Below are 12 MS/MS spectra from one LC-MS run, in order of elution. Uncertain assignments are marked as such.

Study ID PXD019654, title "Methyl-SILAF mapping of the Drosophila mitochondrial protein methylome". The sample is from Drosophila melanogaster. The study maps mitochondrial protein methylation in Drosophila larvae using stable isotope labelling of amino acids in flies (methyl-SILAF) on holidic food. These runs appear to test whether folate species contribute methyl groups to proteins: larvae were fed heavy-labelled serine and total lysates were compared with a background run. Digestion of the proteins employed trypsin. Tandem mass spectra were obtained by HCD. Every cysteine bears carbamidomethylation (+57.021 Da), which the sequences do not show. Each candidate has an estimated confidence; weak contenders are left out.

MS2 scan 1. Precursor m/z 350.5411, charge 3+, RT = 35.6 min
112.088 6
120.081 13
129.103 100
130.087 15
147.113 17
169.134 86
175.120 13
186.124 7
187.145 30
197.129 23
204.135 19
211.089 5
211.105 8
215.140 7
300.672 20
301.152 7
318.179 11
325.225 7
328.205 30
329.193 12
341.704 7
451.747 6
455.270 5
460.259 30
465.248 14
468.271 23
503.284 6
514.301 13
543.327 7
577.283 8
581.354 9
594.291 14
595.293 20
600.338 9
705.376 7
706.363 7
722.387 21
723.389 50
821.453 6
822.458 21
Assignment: KPVKEFNGK with an M+3 precursor
Match confidence: 0.99
Elemental formula: C48H79N13O13
Ion assignments: [(120.081, "Imm-F"), (129.103, "y(1)-H2O"), (130.087, "y(1)-NH3"), (147.113, "y(1)"), (186.124, "y(2)-H2O"), (204.135, "y(2)"), (301.152, "y(3)-NH3"), (318.179, "y(3)"), (325.225, "b(3)"), (465.248, "y(4)"), (594.291, "y(5)"), (595.293, "y(5) isotope"), (722.387, "y(6)"), (723.389, "y(6) isotope"), (821.453, "y(7)"), (822.458, "y(7) isotope")]

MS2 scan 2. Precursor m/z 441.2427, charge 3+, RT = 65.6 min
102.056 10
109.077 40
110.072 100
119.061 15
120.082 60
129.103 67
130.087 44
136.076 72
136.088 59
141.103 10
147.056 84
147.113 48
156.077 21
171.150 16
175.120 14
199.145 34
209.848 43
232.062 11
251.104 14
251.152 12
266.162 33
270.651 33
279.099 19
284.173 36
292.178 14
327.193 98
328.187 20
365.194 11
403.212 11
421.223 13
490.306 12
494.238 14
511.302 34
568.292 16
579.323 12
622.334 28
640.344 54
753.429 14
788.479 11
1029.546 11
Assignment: KKAAPSYSFGHK with an M+1 precursor
Match confidence: 0.45
Ion assignments: [(110.072, "Imm-H"), (120.082, "Imm-F"), (129.103, "b(2)^2"), (130.087, "y(1)-NH3"), (136.076, "Imm-Y"), (147.113, "y(1)"), (266.162, "y(2)-H2O"), (284.173, "y(2)"), (292.178, "b(6)^2"), (365.194, "b(7)-NH3^2")]

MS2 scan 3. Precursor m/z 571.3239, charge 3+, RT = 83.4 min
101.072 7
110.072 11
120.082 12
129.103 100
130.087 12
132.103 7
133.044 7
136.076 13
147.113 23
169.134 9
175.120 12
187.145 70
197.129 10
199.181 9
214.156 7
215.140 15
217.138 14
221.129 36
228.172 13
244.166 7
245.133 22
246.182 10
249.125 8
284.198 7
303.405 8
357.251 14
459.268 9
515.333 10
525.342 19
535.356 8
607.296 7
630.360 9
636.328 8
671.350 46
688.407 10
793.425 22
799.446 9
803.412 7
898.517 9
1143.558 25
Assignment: TIIIKPENPVEETTK
Match confidence: 0.90
Elemental formula: C76H130N18O26
Cleavage: one end was not made by the enzyme
Ion assignments: [(129.103, "y(1)-H2O"), (130.087, "y(1)-NH3"), (147.113, "y(1)"), (187.145, "a(2)"), (197.129, "b(2)-H2O"), (215.140, "b(2)"), (607.296, "y(5)"), (636.328, "y(11)^2"), (803.412, "y(7)"), (1143.558, "y(10)")]

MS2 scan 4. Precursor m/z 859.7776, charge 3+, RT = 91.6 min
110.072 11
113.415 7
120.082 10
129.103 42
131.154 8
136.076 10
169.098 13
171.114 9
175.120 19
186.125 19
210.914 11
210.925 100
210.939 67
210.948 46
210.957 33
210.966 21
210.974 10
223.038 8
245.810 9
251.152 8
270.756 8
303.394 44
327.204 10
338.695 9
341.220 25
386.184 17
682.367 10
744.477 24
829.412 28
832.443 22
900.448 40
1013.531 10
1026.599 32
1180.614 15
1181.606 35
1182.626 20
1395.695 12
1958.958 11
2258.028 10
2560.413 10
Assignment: KVKDTFQDFAQSPAIAGGAESSPPK with an M+1 precursor
Match confidence: 0.90
Elemental formula: C114H178N30O38
Protein's organism: Drosophila melanogaster
Ion assignments: [(120.082, "Imm-F"), (129.103, "y(1)-H2O"), (171.114, "y(3)^2"), (341.220, "y(3)"), (829.412, "y(9)"), (900.448, "y(10)"), (1013.531, "y(11)"), (1180.614, "b(10)"), (1395.695, "b(12)")]

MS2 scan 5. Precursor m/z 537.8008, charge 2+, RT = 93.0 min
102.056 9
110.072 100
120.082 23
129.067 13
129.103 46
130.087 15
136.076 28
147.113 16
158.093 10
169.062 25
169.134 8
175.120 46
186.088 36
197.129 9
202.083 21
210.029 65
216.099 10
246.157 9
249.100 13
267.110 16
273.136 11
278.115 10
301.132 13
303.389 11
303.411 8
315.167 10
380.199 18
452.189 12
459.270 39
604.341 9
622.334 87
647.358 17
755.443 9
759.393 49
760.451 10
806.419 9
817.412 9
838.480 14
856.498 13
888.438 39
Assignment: SNLIVQLCK
Match confidence: 0.65
Ion assignments: [(129.103, "y(1)-H2O"), (130.087, "y(1)-NH3"), (147.113, "y(1)"), (202.083, "b(2)"), (315.167, "b(3)"), (647.358, "y(5)"), (856.498, "y(7)-NH3")]

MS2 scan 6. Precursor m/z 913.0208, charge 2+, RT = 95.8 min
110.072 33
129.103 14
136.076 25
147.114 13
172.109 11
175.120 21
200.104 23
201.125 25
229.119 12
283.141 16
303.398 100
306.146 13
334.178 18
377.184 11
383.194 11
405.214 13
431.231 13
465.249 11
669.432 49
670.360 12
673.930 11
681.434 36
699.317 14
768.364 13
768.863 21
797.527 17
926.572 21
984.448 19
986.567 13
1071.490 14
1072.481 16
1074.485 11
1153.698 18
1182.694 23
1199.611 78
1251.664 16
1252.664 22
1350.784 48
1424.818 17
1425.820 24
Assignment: QATVGDVNIEKPGALALK with an M+1 precursor
Match confidence: 0.90
Elemental formula: C80H138N22O26
Ion assignments: [(129.103, "y(1)-H2O"), (147.114, "y(1)"), (172.109, "a(2)"), (200.104, "b(2)"), (283.141, "b(3)-H2O"), (383.194, "b(4)-NH3"), (669.432, "y(7)"), (797.527, "y(8)"), (926.572, "y(9)"), (1153.698, "y(11)"), (1252.664, "b(12)"), (1424.818, "y(14)"), (1425.820, "y(14) isotope")]

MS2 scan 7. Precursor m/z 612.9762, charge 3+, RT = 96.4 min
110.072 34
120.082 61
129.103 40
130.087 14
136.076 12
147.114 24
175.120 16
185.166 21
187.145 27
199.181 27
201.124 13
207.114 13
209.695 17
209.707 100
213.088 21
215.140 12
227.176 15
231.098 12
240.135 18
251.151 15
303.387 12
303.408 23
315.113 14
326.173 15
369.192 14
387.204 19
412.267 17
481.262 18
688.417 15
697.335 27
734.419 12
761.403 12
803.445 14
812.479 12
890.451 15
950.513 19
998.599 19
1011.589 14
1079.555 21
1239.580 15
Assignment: ETLVGPCEFDYLHKK with an M+1 precursor
Match confidence: 0.99
Elemental formula: C83H126N20O25S
Protein's organism: Drosophila melanogaster
Ion assignments: [(110.072, "Imm-H"), (120.082, "Imm-F"), (129.103, "y(1)-H2O"), (130.087, "y(1)-NH3"), (136.076, "Imm-Y"), (147.114, "y(1)"), (213.088, "b(2)-H2O"), (231.098, "b(2)"), (315.113, "int(GPC)"), (326.173, "b(3)-H2O"), (412.267, "y(3)"), (688.417, "y(5)"), (697.335, "y(11)^2"), (803.445, "y(6)"), (950.513, "y(7)"), (1079.555, "y(8)"), (1239.580, "y(9)")]

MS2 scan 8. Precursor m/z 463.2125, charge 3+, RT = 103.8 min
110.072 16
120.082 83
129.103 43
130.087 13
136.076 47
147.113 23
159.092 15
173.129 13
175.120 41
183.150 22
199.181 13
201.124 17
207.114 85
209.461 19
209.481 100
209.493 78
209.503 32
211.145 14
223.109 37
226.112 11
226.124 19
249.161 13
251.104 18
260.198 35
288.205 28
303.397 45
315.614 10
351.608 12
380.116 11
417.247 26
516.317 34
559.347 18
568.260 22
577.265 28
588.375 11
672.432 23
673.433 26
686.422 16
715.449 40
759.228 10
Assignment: SFGEAGDGLVELR plus a calcium ion in place of two protons (+37.947 Da), site not determined
Match confidence: 0.90
Protein's organism: Drosophila melanogaster
Ion assignments: [(120.082, "Imm-F"), (175.120, "y(1)"), (207.114, "a(2)"), (288.205, "y(2)"), (417.247, "y(3)"), (516.317, "y(4)"), (568.260, "y(11)-H2O^2"), (577.265, "y(11)^2"), (686.422, "y(6)"), (759.228, "b(8)")]

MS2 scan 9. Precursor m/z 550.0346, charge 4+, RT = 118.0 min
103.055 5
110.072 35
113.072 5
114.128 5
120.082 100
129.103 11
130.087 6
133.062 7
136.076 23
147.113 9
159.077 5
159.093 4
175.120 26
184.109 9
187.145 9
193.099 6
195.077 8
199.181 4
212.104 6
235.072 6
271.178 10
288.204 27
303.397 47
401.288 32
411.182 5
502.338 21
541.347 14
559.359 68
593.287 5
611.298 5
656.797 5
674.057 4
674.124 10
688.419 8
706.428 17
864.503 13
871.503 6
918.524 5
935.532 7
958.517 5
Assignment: NPGQMCHLIHAAGTFGTILR with an M+3 precursor
Match confidence: 0.90
Elemental formula: C95H152N30O26S2
Ion assignments: [(110.072, "Imm-H"), (120.082, "Imm-F"), (159.077, "int(GT)"), (175.120, "y(1)"), (184.109, "a(2)"), (195.077, "b(2)-NH3"), (212.104, "b(2)"), (271.178, "y(2)-NH3"), (288.204, "y(2)"), (401.288, "y(3)"), (411.182, "int(CHL)"), (502.338, "y(4)"), (541.347, "y(5)-H2O"), (559.359, "y(5)"), (688.419, "y(6)-H2O"), (706.428, "y(6)"), (864.503, "y(8)"), (935.532, "y(9)")]

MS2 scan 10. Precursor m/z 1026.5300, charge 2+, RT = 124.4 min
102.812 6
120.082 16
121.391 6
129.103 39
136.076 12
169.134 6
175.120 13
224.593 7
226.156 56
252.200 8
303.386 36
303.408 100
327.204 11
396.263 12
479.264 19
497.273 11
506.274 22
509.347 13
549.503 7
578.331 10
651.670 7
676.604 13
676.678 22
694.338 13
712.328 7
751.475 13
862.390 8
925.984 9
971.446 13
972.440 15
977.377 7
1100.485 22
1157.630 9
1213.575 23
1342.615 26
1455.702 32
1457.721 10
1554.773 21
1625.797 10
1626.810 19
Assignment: EAPKAVIELENYGMPFSR with an M+1 precursor
Match confidence: 0.99
Elemental formula: C92H143N23O28S
Protein's organism: Drosophila melanogaster
Ion assignments: [(120.082, "Imm-F"), (136.076, "Imm-Y"), (175.120, "y(1)"), (396.263, "int(PKAV)"), (479.264, "b(5)-H2O"), (497.273, "b(5)"), (506.274, "y(4)"), (509.347, "int(PKAVI)"), (578.331, "b(6)-H2O"), (694.338, "y(6)"), (925.984, "y(16)^2"), (971.446, "y(8)"), (1100.485, "y(9)"), (1213.575, "y(10)"), (1342.615, "y(11)"), (1455.702, "y(12)"), (1554.773, "y(13)"), (1625.797, "y(14)"), (1626.810, "y(14) isotope")]

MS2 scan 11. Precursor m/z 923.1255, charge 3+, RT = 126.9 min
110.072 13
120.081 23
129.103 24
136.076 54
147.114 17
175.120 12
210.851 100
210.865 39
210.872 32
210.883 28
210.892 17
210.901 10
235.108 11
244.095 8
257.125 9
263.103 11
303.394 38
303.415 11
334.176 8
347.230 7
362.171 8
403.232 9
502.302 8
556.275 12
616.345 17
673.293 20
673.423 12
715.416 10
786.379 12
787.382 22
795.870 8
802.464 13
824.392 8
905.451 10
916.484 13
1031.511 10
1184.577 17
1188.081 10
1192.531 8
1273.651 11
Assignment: AEQQVNVDGFAYAVELDNSVNVQQK with an M+2 precursor
Match confidence: 0.90
Elemental formula: C119H185N33O43
Protein's organism: Drosophila melanogaster
Ion assignments: [(120.081, "Imm-F"), (129.103, "y(1)-H2O"), (136.076, "Imm-Y"), (147.114, "y(1)"), (334.176, "int(YAV)"), (403.232, "y(3)"), (502.302, "y(4)"), (556.275, "b(5)"), (616.345, "y(5)"), (715.416, "y(6)"), (916.484, "y(8)"), (1031.511, "y(9)"), (1273.651, "y(11)")]

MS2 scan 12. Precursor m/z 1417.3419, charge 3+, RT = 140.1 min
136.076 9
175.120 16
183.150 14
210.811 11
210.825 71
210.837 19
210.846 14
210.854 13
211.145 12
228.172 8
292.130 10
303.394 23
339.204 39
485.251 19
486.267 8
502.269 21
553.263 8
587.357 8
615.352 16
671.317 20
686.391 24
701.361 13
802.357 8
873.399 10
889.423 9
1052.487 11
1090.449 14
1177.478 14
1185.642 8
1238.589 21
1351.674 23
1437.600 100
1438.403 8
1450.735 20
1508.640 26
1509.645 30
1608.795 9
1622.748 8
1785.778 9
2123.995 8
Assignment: RLTDSGAMGYSVIVSATASDAAPLQYLAPYSGCAMGEYFR with an M+3 precursor
Match confidence: 0.75
Also possible: RLTDSGAMGYSVIVSATASDAAPLQ[Deamidated]YLAPYSGCAMGEYFR with an M+2 precursor, probability 0.15
Either deamidation, or the instrument picked a heavier isotope.
Protein's organism: Drosophila melanogaster
Ion assignments for the first candidate: [(136.076, "Imm-Y"), (175.120, "y(1)"), (183.150, "int(PL-CO)"), (211.145, "int(PL)"), (292.130, "int(QY)"), (339.204, "int(PLQ)"), (485.251, "y(3)"), (486.267, "b(4)"), (502.269, "int(PLQY)"), (615.352, "int(PLQYL)"), (671.317, "y(5)"), (686.391, "int(PLQYLA)"), (701.361, "b(7)"), (802.357, "y(6)"), (873.399, "y(7)"), (889.423, "b(9)"), (1052.487, "b(10)"), (1090.449, "y(9)"), (1177.478, "y(10)"), (1238.589, "b(12)"), (1351.674, "b(13)"), (1437.600, "y(12)"), (1450.735, "b(14)"), (1508.640, "y(13)"), (1509.645, "y(13) isotope"), (2123.995, "precursor^2")]